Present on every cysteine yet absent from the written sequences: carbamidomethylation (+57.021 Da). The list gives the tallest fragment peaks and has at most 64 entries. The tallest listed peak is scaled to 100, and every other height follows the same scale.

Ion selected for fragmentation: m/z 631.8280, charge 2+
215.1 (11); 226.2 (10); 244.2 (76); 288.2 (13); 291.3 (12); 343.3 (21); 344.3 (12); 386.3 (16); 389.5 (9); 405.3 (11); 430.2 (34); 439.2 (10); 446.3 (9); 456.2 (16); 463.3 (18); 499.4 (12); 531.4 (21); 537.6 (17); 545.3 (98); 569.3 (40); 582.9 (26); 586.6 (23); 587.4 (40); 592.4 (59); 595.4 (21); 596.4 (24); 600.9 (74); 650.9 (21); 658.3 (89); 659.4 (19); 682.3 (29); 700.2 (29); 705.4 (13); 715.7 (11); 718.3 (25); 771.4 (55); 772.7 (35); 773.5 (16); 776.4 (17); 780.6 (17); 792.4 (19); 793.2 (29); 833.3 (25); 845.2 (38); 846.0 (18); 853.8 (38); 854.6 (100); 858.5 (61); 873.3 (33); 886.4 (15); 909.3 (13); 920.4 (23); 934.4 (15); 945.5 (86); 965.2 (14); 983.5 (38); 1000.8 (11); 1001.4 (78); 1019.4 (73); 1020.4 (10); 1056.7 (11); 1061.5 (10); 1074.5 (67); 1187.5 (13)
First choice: TSESSLLDSVPK (prob. 99%)
Chemical formula: C53H91N13O22; Theoretical neutral mass: 1261.6402 Da; Explained intensity: 42%; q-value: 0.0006; Protein match: Uncharacterized protein YabN (yabN, P37556); Location: 353-364; Protein's organism: Bacillus subtilis; Order taken from the database: T1-S2, P11-K12
What each peak is: {"244.2": "y(2)", "343.3": "y(3)", "430.2": "y(4)", "545.3": "y(5)", "658.3": "y(6)", "771.4": "y(7)", "386.3": "y(7)++", "858.5": "y(8)", "945.5": "y(9)", "1074.5": "y(10)", "405.3": "b(4)", "718.3": "b(7)", "833.3": "b(8)", "920.4": "b(9)", "1019.4": "b(10)", "226.2": "y(2)-H2O", "700.2": "b(7)-H2O", "659.4": "y(6) iso1", "1020.4": "b(10) iso1"}

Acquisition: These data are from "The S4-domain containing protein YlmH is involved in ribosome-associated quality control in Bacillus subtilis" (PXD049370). The sample is from Bacillus subtilis subsp. subtilis str. 168. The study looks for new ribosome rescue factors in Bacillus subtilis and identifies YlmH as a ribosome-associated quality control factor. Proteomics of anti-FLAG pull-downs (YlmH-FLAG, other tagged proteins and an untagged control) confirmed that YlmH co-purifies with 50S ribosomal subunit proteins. Experimental condition: strain: 168; material: cells; medium: LB; extract: anti-FLAG affinity pull-down, in-gel tryptic digest. enzyme=trypsin. MS/MS acquired on Q Exactive Plus. Fragment m/z values are accurate only to about 0.5.